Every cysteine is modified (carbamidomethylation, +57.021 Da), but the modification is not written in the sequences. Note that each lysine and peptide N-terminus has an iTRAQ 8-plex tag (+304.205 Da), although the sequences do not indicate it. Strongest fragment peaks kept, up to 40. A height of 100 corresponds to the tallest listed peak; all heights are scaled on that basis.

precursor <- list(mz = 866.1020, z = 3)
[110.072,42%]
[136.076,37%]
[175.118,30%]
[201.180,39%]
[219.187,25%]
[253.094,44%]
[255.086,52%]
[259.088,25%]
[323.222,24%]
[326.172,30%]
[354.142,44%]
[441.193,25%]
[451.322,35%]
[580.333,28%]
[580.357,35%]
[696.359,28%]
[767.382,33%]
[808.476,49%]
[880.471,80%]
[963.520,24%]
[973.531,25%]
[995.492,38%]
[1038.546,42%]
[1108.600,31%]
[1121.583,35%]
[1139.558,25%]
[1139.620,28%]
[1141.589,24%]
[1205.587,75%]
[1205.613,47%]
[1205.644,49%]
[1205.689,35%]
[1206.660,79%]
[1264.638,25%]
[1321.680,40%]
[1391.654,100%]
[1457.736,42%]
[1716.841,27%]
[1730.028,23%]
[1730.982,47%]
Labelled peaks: b9 (1391.654) | y7 (880.471) | y10 (1205.644) | THD internal (354.142) | imm(H) (110.072) | y12 (1457.736) | b6 (1038.546) | y8 (995.492) | imm(Y) (136.076) | b7-H2O (1121.583) | y6 (767.382) | y9 (1108.600) | y1 (175.118) | DPL internal (326.172) | b2 (580.333) | b12 (1716.841)
Top candidate: FQIDTETHDPLDIGMYQIR 0.99
Modifications: only the fixed ones; Molecular formula: C108[13C]7H178N29[15N]O36S; Explained intensity: 44%; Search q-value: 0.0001; Protein's organism: Arachis hypogaea; Neutral mass: 2595.284 Da

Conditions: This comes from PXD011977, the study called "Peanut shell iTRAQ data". The sample originates from Arachis hypogaea. Digestion of the proteins employed trypsin. Instrument = TripleTOF 5600.